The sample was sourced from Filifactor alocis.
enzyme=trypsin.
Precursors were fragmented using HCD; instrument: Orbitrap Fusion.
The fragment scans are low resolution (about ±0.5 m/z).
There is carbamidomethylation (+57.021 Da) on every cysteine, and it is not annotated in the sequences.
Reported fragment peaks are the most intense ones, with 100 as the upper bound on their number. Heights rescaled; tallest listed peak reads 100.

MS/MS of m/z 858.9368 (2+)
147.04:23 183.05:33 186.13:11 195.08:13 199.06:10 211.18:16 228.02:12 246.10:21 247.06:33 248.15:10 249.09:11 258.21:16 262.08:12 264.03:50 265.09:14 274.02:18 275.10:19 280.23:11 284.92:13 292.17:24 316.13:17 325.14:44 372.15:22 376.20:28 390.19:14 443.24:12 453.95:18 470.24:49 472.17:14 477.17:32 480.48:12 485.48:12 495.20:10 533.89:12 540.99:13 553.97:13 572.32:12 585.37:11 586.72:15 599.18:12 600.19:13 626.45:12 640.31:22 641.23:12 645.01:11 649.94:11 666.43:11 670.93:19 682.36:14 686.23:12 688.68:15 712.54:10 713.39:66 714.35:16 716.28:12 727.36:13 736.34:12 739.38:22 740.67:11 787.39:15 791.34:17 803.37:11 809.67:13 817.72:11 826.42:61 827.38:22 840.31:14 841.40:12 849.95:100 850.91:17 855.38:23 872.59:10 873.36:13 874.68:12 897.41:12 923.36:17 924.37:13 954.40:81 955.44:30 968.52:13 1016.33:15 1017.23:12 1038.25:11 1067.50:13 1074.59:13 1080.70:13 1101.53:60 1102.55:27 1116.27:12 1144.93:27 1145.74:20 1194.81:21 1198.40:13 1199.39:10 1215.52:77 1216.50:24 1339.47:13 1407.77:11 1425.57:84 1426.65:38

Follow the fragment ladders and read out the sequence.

With m/z 858.9368 and charge 2+, the precursor has a neutral mass of 1715.859 Da.

For the y series, read from the C-terminus and start from water plus a proton (19.018):
y1 147.04: +128.02 = K/Q
y3 376.20: +229.16 = a gap, perhaps D + N, or K/Q + T
y4 477.17: +100.97 = T
y5 640.31: +163.14 = Y
y6 739.38: +99.07 = V
y7 826.42: +87.04 = S
y8 897.41: +70.99 = A
y9 954.40: +56.99 = G
y10 1101.53: +147.13 = F
y11 1215.52: +113.99 = N
y13 1425.57: +210.05 = a gap, perhaps L/I + P
The whole peptide (MH+) lies 291.30 above the last y ion, matching a gap, perhaps C(+57.02) + M, or K/Q + Y

These singly charged ions give only part of the sequence: [291.30][210.05]NFGASVYT[229.16](K/Q).

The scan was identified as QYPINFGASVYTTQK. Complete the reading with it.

QY accounts for the 291.30 gap (calc. 291.122).
PI accounts for the 210.05 gap (calc. 210.137).
TQ accounts for the 229.16 gap (calc. 229.106).
Peptide mass: 1715.852 Da (calculated).

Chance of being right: 0.99
Marked peaks: 147.04 y1, 264.03 a2, 274.02 b2-H2O, 275.10 y2 or b2-NH3, 292.17 b2, 372.15 b3-NH3, 376.20 y3, 477.17 y4, 640.31 y5, 641.23 y5 13C, 713.39 y13++, 739.38 y6, 803.37 b7-NH3, 826.42 y7, 827.38 y7 13C, 849.95 precursor-H2O++, 873.36 b8-H2O, 897.41 y8, 954.40 y9, 955.44 y9 13C, 1101.53 y10, 1102.55 y10 13C, 1215.52 y11, 1216.50 y11 13C, 1425.57 y13, 1426.65 y13 13C